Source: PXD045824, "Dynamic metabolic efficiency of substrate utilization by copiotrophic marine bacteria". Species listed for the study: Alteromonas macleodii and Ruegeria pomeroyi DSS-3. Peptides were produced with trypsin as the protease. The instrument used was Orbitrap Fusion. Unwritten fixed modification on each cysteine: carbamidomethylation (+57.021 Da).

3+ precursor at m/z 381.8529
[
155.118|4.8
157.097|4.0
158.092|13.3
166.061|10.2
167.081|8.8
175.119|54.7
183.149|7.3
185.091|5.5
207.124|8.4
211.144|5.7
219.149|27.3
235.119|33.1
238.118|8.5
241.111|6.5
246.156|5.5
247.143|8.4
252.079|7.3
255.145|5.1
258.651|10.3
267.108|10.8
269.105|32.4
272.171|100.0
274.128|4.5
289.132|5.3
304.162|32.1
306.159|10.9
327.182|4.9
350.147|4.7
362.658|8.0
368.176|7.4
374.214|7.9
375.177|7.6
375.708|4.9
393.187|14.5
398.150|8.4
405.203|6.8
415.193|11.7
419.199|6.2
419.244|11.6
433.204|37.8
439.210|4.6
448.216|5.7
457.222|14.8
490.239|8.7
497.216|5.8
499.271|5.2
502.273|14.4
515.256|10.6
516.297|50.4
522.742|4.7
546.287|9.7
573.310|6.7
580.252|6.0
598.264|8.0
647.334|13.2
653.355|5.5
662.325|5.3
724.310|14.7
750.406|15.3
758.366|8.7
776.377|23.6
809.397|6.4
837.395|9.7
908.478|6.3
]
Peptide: VMHETLEER
Chance of being right: 0.99
Molecular formula: C47H78N14O17S; Error: -1.9 ppm; Explained intensity: 32%; Bonds covered: 8 of 8; Protein match: Rhamnosyl transferase (SPO3503, Q5LMR0); Organism: Ruegeria pomeroyi; Neutral mass: 1142.537 Da; Residues whose order the peaks leave open: none
Annotated peaks: y1-NH3+ (158.092); y1+ (175.119); y2+ (304.162); b3+ (368.176); int MHE (398.150); y3-H2O+ (415.193); y3+ (433.204); y7-H2O++ (448.216); y7++ (457.222); b4+ (497.216); y8++ (522.742); y4+ (546.287); b5-H2O+ (580.252); b5+ (598.264); y5+ (647.334); y6-H2O+ (758.366); y6+ (776.377)
Probable co-eluting peptide: HPSAPHPLMR, 3+, precursor 381.53. Ions: b2+ (235.119); y2+ (306.159); b4+ (393.187); y3+ (419.244); b5+ (490.239); y4+ (516.297); y5+ (653.355); y6+ (750.406); y8+ (908.478)